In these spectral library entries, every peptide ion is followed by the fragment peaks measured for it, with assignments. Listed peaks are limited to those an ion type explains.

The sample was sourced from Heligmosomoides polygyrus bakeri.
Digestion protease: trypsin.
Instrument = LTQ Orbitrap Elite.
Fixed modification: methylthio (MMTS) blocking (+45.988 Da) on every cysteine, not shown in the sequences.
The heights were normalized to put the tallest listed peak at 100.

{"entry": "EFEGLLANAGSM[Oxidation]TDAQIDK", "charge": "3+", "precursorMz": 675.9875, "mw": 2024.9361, "msms": [[445.173, 100, "b4-H2O"], [790.395, 90, "y7"], [1081.483, 83, "y10"], [689.347, 74, "b6"], [259.109, 72, "b2-H2O"], [375.224, 45, "y3"], [558.257, 45, "b5-H2O"], [120.080, 41, "immonium F"], [574.321, 41, "y5"], [147.112, 39, "y1"], [937.430, 39, "y8"], [1024.462, 36, "y9"], [388.151, 34, "b3-H2O"], [102.054, 32, "a1"], [1063.463, 28, "y10-H2O"], [1152.515, 25, "y11"], [716.838, 23, "y14-H2O(2+)"], [567.762, 23, "y11-H2O(2+)"], [532.242, 23, "y10-H2O(2+)"], [1017.483, 23, "y10-CH4SO"]]}
Conf.: 0.99

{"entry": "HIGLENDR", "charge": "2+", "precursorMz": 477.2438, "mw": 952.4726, "msms": [[703.335, 100, "y6"], [223.155, 68, "a2"], [110.070, 37, "immonium H"], [816.420, 37, "y7"], [251.148, 34, "b2"], [175.118, 11, "y1"], [404.189, 4, "y3"], [646.316, 3, "y5"], [533.232, 3, "y4"], [468.238, 3, "prec-H2O(2+)"], [779.369, 2, "b7"], [686.311, 2, "y6-NH3"], [308.171, 2, "b3"], [290.164, 2, "b3-H2O"], [421.255, 1, "b4"], [387.161, 1, "y3-NH3"], [550.301, 1, "b5"]]}
Conf.: 0.99

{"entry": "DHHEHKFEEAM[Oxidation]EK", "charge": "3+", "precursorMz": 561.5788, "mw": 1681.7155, "msms": [[555.575, 100, "prec-H2O(3+)"], [540.246, 93, "prec-CH4SO(3+)"], [523.236, 93, "y12(3+)"], [253.093, 90, "b2"], [715.822, 80, "y11(2+)"], [392.678, 56, "b6(2+)"], [899.381, 46, "y7"], [683.823, 35, "y11-CH4SO(2+)"], [129.101, 32, "y1-H2O"], [752.313, 29, "y6"], [514.243, 28, "y8(2+)"], [225.098, 23, "a2"], [383.672, 23, "b6-H2O(2+)"], [582.772, 22, "y9(2+)"], [835.383, 22, "y7-CH4SO"], [466.213, 20, "b7(2+)"], [110.070, 19, "immonium H"], [647.293, 17, "y10(2+)"], [519.196, 16, "b4"], [623.271, 16, "y5"], [390.152, 14, "b3"], [532.263, 14, "int. HEHK"], [530.734, 13, "b8(2+)"], [656.254, 13, "b5"], [147.112, 12, "y1"], [457.205, 12, "b7-H2O(2+)"], [688.315, 12, "y6-CH4SO"], [372.142, 10, "b3-H2O"], [494.228, 10, "y4"], [266.160, 10, "int. HK"], [630.774, 10, "b10(2+)"], [477.549, 9, "y11(3+)"], [482.243, 9, "y8-CH4SO(2+)"], [638.293, 9, "y10-H2O(2+)"], [706.816, 8, "y11-H2O(2+)"], [628.260, 8, "a5"], [386.157, 7, "int. HHE-H2O"], [704.292, 7, "b11(2+)"], [1027.476, 7, "y8"], [768.811, 6, "b12(2+)"], [595.255, 6, "b9(2+)"], [404.167, 6, "int. HHE"], [423.191, 5, "y3"], [1164.533, 5, "y9"], [615.289, 5, "y10-CH4SO(2+)"]]}
Conf.: 0.99

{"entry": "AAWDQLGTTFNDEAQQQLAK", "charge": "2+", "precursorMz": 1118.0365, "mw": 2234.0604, "msms": [[1550.743, 100, "y14"], [1392.673, 42, "y12"], [1291.624, 40, "y11"], [1144.560, 30, "y10"], [685.332, 28, "b6"], [159.092, 27, "immonium W"], [572.247, 27, "b5"], [1663.828, 25, "y15"], [1493.720, 25, "y13"], [444.187, 19, "b4"], [430.173, 18, "int. WDQ"], [1532.724, 17, "y14-H2O"], [302.113, 15, "int. WD"], [1030.513, 15, "y9"], [587.352, 15, "y5"], [786.450, 14, "y7"], [459.290, 13, "y4"], [657.334, 13, "a6"], [218.150, 12, "y2"], [331.234, 11, "y3"], [915.493, 11, "y8"], [715.412, 10, "y6"], [668.310, 9, "b6-NH3"], [1109.042, 9, "prec-H2O(2+)"], [329.161, 9, "b3"], [926.438, 8, "b9-H2O"], [742.354, 7, "b7"], [843.401, 7, "b8"], [373.150, 7, "int. AWD"], [244.092, 7, "int. DQ"], [147.112, 6, "y1"], [825.392, 5, "b8-H2O"], [555.227, 5, "b5-NH3"], [887.946, 5, "y16-NH3(2+)"], [1127.537, 5, "y10-NH3"], [1073.510, 4, "b10-H2O"], [258.124, 4, "int. AW"], [357.176, 4, "int. DQL"], [944.454, 4, "b9"], [501.206, 4, "int. AWDQ"], [570.327, 3, "y5-NH3"], [896.448, 3, "y16(2+)"], [1646.817, 3, "y15-NH3"], [313.186, 2, "int. QLA"], [242.149, 2, "int. QL"], [101.070, 2, "immonium Q"], [823.911, 2, "y15-NH3(2+)"]]}
Conf.: 0.99